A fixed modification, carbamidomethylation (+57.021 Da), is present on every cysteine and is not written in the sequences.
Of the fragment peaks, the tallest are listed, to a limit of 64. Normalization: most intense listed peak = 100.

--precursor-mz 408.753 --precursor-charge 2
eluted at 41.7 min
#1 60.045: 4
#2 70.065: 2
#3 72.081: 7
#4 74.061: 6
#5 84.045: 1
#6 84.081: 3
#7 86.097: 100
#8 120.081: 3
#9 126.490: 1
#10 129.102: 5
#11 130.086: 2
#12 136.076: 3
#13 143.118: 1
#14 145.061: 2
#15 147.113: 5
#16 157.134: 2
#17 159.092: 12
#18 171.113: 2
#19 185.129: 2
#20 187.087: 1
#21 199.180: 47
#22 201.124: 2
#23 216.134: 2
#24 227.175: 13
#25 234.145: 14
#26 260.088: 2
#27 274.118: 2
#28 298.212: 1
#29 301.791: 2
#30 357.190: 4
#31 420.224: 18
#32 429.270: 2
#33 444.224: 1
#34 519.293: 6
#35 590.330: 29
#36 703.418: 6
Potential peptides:
#1 LIAVWSK | 70%
#2 LLAVWSK | 25%
Mass alone cannot separate the I and L versions.
Precursor neutral mass: 815.491 Da
Assigned peaks, assuming the first: 60.045 [Imm-S], 72.081 [Imm-V], 84.081 [Imm-K-17], 86.097 [Imm-L/I], 129.102 [y1-18], 130.086 [y1-17], 143.118 [int. AV-28], 147.113 [y1], 157.134 [int. IA-28], 159.092 [Imm-W], 171.113 [int. AV], 185.129 [int. IA], 199.180 [a2], 216.134 [y2-18], 227.175 [b2], 234.145 [y2], 274.118 [int. WS], 298.212 [b3], 357.190 [int. AVW], 420.224 [y3], 444.224 [int. AVWS], 519.293 [y4], 590.330 [y5], 703.418 [y6]

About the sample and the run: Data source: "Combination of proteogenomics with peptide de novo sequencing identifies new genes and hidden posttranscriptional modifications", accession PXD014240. Organism: Sordaria macrospora. Experimental condition: strain: R19027 (wild type); genotype: wild type; genome: PRJNA391581; material: mycelium; time: 7 days; medium: BMM liquid medium; method: trypsin digestion, pH 8. The proteins had been digested by trypsin.